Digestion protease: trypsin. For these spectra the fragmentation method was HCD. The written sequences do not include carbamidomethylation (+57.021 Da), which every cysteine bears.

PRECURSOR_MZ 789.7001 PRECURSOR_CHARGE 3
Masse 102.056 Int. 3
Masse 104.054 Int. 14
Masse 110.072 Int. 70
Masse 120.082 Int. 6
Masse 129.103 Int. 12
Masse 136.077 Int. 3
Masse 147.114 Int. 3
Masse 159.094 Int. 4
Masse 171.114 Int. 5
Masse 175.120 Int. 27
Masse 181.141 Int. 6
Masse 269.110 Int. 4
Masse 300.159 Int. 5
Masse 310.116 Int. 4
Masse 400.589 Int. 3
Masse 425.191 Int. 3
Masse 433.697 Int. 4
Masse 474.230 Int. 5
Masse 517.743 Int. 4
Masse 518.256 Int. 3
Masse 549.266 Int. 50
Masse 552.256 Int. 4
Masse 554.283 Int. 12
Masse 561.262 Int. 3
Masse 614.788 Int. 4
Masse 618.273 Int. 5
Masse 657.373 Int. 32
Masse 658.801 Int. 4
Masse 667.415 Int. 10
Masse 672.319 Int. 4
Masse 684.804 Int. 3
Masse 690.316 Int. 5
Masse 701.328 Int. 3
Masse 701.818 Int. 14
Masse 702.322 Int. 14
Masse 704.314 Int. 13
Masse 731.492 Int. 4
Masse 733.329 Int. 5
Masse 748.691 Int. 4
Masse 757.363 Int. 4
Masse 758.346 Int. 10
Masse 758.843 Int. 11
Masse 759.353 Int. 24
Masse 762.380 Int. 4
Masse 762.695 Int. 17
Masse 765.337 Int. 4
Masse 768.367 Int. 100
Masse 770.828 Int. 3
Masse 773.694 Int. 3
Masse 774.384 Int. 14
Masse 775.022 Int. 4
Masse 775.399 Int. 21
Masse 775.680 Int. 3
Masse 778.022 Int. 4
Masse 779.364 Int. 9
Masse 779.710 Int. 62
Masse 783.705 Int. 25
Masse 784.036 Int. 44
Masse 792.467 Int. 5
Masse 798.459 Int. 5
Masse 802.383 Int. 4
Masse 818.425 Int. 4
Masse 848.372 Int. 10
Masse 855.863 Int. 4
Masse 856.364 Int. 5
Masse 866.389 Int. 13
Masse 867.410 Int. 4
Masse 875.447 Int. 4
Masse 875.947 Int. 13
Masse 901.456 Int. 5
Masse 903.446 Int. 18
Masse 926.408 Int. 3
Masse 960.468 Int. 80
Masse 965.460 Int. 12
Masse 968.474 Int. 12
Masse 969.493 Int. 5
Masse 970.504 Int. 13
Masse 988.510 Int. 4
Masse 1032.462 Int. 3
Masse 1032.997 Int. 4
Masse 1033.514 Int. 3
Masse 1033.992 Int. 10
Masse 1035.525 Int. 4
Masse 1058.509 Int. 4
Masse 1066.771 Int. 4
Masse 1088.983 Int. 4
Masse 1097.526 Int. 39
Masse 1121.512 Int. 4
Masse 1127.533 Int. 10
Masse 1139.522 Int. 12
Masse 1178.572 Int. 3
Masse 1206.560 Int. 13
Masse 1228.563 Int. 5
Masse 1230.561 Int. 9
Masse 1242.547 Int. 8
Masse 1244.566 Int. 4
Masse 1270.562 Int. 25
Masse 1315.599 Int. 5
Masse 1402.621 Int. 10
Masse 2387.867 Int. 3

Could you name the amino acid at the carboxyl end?
Arginine, written R.

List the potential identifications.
{"M(ox)REANFTVSSMHGDMPQKER": "99%"}

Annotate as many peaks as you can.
{"precursor-CH4SO+++": 768.37, "y8": 960.47, "imm. H": 110.07, "y9++": 549.27, "precursor-H2O+++ iso1": 784.04, "y9": 1097.53, "y5": 657.37, "y1": 175.12, "b11": 1270.56, "precursor-H2O+++": 783.71, "y7": 903.45, "y12++ iso1": 702.32, "imm. M": 104.05, "y12++": 701.82, "b11-CH4SO": 1206.56, "b7": 866.39, "b12++": 704.31, "b10": 1139.52, "b8": 965.46, "y12": 1402.62, "b7-H2O": 848.37, "imm. F": 120.08, "b5": 618.27, "b8-H2O++": 474.23, "b8-CH4SO": 901.46, "b15++ iso1": 856.36, "y10": 1228.56, "y11": 1315.60, "b10-H2O": 1121.51, "b9-H2O++": 517.74, "b7++": 433.70, "b15++": 855.86, "y10++": 614.79, "internal HGD": 310.12, "b6": 765.34, "internal MH": 269.11, "b18++": 1032.46, "b10-H2O++": 561.26, "imm. E": 102.06, "b7-NH3++": 425.19}

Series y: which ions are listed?
y1, y5, y7, y8, y9, y10, y11 and y12.